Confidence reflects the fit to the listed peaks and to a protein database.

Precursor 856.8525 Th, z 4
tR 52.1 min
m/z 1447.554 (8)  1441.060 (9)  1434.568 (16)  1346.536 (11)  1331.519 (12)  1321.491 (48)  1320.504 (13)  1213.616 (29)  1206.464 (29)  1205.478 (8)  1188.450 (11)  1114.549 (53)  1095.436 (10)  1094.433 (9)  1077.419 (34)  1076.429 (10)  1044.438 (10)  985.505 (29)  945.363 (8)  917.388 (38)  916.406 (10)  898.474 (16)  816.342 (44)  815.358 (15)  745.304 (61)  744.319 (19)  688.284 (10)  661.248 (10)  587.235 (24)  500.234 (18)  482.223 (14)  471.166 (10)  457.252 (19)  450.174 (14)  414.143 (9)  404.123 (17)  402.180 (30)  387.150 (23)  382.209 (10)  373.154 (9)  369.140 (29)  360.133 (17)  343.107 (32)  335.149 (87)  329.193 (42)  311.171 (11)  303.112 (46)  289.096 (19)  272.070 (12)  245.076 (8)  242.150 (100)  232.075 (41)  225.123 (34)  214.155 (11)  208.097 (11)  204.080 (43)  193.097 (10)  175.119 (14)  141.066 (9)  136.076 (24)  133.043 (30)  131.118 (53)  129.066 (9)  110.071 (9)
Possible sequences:
1) IQC[Carbamidomethyl]AAGYEQSEHNVC[Carbamidomethyl]QDIDEC[Carbamidomethyl]TAGTHN[Deamidated]C[Carbamidomethyl]R, almost certain
Modified residues: carbamidomethylation on C3, carbamidomethylation on C15, carbamidomethylation on C21, deamidation on N27 and carbamidomethylation on C28; Formula: C134H206N44O54S4; Calculated mass: 3423.3609 Da; Mass error: +5.8 ppm; Protein match: EGF-containing fibulin-like extracellular matrix protein 1 (EFEMP1, Q12805); Protein's organism: Homo sapiens; Measured neutral mass: 3423.381 Da; Order taken from the database: I1-Q2, G6-E11, H12-D17
What each peak is: [(110.071, "imm(H)"), (129.066, "int. AG"), (133.043, "imm(C(cam))"), (136.076, "imm(Y)"), (175.119, "y1+"), (204.080, "int. C[Carbamidomethyl]A-CO"), (214.155, "a2+"), (225.123, "b2-NH3+"), (232.075, "int. C[Carbamidomethyl]A"), (242.150, "b2+"), (245.076, "int. DE"), (289.096, "int. QC[Carbamidomethyl]"), (303.112, "int. C[Carbamidomethyl]AA"), (335.149, "y2+"), (360.133, "int. QC[Carbamidomethyl]A"), (373.154, "y6++"), (402.180, "b3+"), (404.123, "int. C[Carbamidomethyl]QD"), (450.174, "y3+"), (587.235, "y4+"), (661.248, "y11++"), (688.284, "y5+"), (745.304, "y6+"), (816.342, "y7+"), (917.388, "y8+"), (1077.419, "y9+"), (1094.433, "y18++"), (1188.450, "y10-H2O+"), (1206.464, "y10+"), (1321.491, "y11+"), (1434.568, "y12+"), (1441.060, "y24++")]

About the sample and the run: Species: Homo sapiens. Conditions of this sample: clinical group: histologically normal; time: adult; material: gallbladder; extract: basic reversed-phase peptide fractionation; method: basic reversed-phase fractionation, LTQ Orbitrap Elite; fraction: 18. Enzymatic digestion was performed using trypsin. MS/MS fragmentation: HCD.